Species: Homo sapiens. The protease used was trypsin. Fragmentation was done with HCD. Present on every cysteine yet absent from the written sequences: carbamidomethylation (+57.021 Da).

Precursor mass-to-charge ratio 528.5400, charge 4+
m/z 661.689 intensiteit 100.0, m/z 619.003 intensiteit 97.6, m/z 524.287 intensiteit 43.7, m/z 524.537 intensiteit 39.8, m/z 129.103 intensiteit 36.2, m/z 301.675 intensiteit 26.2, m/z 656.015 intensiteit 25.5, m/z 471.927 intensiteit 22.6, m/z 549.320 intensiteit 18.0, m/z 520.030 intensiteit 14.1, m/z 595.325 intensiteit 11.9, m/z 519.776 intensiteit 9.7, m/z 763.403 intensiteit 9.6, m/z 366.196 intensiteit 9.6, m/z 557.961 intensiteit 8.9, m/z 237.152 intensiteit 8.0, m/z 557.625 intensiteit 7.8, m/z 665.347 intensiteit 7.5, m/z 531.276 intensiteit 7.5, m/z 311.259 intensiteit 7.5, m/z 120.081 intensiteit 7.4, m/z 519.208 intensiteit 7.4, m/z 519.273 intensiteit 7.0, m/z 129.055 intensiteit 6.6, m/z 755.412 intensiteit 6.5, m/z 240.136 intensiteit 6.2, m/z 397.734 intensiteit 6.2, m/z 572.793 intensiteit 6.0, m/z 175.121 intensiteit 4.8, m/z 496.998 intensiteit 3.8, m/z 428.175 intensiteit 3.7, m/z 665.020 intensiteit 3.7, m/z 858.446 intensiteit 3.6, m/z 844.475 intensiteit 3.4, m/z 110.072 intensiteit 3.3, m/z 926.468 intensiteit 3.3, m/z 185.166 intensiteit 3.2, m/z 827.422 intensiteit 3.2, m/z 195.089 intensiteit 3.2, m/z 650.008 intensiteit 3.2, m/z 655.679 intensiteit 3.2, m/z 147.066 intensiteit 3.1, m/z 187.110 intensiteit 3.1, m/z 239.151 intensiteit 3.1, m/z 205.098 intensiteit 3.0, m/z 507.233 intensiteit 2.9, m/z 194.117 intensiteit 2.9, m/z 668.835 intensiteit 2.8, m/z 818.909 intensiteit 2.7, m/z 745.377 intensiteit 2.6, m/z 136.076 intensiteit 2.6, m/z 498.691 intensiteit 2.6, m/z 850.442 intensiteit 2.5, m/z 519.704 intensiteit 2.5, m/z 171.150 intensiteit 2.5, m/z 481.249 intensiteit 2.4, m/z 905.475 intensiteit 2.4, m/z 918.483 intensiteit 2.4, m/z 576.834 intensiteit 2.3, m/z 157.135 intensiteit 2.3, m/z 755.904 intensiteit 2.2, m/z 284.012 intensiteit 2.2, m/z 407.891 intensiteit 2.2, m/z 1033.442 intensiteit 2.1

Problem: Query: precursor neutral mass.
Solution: 2110.131 Da. Working: subtract the proton mass 1.00728 from the m/z, then multiply by 4.

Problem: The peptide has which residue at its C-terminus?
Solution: The residue is arginine (R).

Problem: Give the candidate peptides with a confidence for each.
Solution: KQAIQELRANVEEERAAR (strong, 90%)

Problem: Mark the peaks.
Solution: 661.689 is y17³⁺ | 619.003 is y16³⁺ | 524.287 is parent-NH3⁴⁺ | 524.537 is parent-NH3⁴⁺ 13C | 301.675 is y5²⁺ | 471.927 is y12³⁺ | 595.325 is y15³⁺ | 763.403 is y13-NH3²⁺ | 366.196 is y6²⁺ | 557.961 is y14³⁺ 13C | 237.152 is y4²⁺ | 557.625 is y14³⁺ | 120.081 is b2-H2O²⁺ | 755.412 is b13²⁺ | 240.136 is b2-NH3 | 572.793 is y10²⁺ | 175.121 is y1 | 827.422 is y14-NH3²⁺ | 239.151 is b2-H2O | 576.834 is b10²⁺